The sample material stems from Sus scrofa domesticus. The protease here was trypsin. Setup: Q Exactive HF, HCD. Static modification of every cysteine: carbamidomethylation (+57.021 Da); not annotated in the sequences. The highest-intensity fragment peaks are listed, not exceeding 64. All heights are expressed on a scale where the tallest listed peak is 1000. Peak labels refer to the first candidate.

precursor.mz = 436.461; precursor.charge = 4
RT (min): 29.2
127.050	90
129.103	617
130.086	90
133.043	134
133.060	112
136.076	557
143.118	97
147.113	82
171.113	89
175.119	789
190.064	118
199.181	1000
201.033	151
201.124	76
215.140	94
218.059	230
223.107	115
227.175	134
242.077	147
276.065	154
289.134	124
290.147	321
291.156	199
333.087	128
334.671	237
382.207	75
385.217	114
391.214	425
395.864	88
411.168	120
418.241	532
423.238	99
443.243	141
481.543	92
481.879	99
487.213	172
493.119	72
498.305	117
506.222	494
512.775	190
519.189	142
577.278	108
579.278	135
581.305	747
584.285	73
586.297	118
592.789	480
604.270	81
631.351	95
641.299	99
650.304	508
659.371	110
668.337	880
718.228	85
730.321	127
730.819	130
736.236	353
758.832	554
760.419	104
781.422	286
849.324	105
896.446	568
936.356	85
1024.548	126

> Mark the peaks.
175.12 y1 +R | 290.15 y2 +D | 418.24 y3 +K | 581.31 y4 +Y | 291.16 y4++ | 668.34 y5 +S | 334.67 y5++ | 781.42 y6 +L | 391.21 y6++ | 896.45 y7 +D | 1024.55 y8 +K | 512.78 y8++ | 592.79 y9++ +C | 650.30 y10++ +D | 730.32 y11++ +C | 487.21 y11+++ | 758.83 y12++ +G | 506.22 y12+++ | 227.18 b2 +LI | 382.21 y6-H2O++ | 641.30 y10-H2O++ | 199.18 a2 | 143.12 internal IG-CO | 171.11 internal IG | 190.06 internal GC-CO | 201.12 internal LS | 218.06 internal GC | 276.07 internal CD | 289.13 internal CK | 333.09 internal GCD | 493.12 internal GCDC | 519.19 internal DCKD | 133.04 immonium C(cam) | 136.08 immonium Y | 730.82 y11++ M+1

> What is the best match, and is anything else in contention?
1. LIGCDCKDLSYKDR (99%)

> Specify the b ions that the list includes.
b2.